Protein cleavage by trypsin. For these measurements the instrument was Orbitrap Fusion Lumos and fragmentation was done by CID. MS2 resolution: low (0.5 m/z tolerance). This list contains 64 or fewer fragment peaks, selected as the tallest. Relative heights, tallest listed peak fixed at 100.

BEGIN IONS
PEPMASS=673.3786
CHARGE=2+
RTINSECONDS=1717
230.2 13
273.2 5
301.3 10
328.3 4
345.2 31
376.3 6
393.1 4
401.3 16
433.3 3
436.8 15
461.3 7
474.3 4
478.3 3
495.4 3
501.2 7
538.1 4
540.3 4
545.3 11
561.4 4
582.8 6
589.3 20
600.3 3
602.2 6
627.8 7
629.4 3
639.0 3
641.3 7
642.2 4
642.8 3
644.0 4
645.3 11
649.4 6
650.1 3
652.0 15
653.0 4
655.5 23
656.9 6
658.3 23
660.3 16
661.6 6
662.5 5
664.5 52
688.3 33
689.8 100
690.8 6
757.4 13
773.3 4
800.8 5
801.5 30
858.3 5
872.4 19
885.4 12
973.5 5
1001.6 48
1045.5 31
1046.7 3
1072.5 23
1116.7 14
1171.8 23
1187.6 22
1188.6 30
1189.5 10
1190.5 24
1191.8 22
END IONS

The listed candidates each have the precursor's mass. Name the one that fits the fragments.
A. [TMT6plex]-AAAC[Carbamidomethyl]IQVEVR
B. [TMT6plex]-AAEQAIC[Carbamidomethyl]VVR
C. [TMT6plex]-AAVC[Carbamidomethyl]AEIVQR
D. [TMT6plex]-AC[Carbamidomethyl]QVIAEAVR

Answer: D ([TMT6plex]-AC[Carbamidomethyl]QVIAEAVR). Matching b and y ions: 4 for A, 7 for B, 4 for C and 17 for D.

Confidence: firm
Annotation:
  345.2 y3
  474.3 y4
  545.3 y5
  658.3 y6
  757.4 y7
  885.4 y8
  1045.5 y9
  301.3 b1
  461.3 b2
  589.3 b3
  688.3 b4
  801.5 b5
  872.4 b6
  1001.6 b7
  1072.5 b8
  641.3 y6-NH3
  433.3 a2
  561.4 a3
  660.3 a4
  973.5 a7
  664.5 parent-H2O++